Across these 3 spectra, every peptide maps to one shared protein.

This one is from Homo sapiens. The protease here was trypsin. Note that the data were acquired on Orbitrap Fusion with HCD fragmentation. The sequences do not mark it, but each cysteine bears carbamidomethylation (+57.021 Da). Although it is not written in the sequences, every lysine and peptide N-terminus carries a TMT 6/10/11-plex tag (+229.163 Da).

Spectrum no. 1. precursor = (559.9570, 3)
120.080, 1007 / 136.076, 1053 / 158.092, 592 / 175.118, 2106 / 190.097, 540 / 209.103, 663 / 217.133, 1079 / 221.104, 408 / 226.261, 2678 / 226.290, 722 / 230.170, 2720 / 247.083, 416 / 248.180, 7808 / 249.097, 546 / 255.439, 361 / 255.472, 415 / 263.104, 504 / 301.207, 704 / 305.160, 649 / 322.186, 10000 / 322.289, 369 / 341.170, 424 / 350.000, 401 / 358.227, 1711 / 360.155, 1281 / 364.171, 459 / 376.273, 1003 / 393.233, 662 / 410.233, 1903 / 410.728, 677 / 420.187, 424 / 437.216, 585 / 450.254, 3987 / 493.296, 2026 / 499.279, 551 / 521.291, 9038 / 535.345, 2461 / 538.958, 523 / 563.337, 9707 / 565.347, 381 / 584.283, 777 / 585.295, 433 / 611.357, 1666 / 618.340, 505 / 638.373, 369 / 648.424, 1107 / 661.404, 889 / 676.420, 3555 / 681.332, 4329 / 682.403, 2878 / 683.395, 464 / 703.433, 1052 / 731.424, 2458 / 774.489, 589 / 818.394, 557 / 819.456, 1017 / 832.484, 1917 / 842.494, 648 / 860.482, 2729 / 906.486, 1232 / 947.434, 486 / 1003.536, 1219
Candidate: AGYPLEHPFDFR [0.99]
Annotation: 175.12 = y1, 322.19 = y2, 437.22 = y3, 584.28 = y4, 681.33 = y5, 341.17 = y5^2+, 818.39 = y6, 947.43 = y7, 301.21 = b1, 358.23 = b2, 521.29 = b3, 618.34 = b4, 731.42 = b5, 860.48 = b6, 158.09 = y1-17, 305.16 = y2-17, 420.19 = y3-17, 493.30 = a3, 703.43 = a5, 263.10 = int. FD, 360.16 = int. PFD, 120.08 = Imm-F, 136.08 = Imm-Y, 230.17 = cleaved tag

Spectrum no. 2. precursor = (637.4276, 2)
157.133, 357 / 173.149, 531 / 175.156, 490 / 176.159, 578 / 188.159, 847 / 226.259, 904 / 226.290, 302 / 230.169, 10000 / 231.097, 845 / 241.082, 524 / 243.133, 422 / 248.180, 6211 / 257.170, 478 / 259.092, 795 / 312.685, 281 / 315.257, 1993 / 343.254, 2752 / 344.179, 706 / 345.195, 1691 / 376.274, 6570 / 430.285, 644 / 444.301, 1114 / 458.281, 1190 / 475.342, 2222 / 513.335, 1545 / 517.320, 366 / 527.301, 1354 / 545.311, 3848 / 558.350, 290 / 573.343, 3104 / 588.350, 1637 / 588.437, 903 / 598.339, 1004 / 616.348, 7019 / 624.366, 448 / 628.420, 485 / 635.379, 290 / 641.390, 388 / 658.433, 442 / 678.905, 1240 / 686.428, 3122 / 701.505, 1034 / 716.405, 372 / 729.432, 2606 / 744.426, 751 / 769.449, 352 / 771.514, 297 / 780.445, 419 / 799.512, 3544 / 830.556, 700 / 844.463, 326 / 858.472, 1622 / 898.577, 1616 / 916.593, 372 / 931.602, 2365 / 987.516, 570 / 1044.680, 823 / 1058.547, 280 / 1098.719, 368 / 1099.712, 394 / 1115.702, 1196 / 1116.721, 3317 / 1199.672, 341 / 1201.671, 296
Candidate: LTELLVK [0.99]
Annotation: 376.27 = y1, 475.34 = y2, 701.51 = y4, 830.56 = y5, 931.60 = y6, 343.25 = b1, 444.30 = b2, 573.34 = b3, 686.43 = b4, 799.51 = b5, 898.58 = b6, 315.26 = a1, 658.43 = a4, 771.51 = a5, 628.42 = precursor-18^2+, 344.18 = int. TEL, 230.17 = cleaved tag

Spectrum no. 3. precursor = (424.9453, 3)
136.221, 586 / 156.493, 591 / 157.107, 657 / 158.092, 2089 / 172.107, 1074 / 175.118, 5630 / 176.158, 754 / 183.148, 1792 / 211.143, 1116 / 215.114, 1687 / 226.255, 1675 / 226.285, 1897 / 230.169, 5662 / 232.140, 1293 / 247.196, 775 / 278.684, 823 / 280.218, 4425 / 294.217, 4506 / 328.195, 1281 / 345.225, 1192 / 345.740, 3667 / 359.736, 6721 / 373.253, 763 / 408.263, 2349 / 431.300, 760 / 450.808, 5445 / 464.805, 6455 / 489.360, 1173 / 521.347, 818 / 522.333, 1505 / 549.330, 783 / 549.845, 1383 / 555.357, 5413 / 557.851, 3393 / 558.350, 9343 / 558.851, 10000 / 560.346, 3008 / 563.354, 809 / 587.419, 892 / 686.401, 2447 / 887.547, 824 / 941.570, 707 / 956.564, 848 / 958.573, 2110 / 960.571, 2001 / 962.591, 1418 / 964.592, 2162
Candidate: KMPIIGR [0.99]
Annotation: 175.12 = y1, 232.14 = y2, 345.23 = y3, 555.36 = y5, 686.40 = y6, 294.22 = b1^2+, 359.74 = b2^2+, 408.26 = b3^2+, 464.81 = b4^2+, 521.35 = b5^2+, 157.11 = y1-18, 158.09 = y1-17, 215.11 = y2-17, 328.20 = y3-17, 230.17 = cleaved tag

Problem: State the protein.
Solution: Sphingosine-1-phosphate lyase 1 (SGPL1, O95470).

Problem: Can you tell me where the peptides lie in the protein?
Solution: KMPIIGR (80-86), LTELLVK (156-162), AGYPLEHPFDFR (329-340).

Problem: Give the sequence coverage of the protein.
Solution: Together they cover 26 out of 568 residues (5%).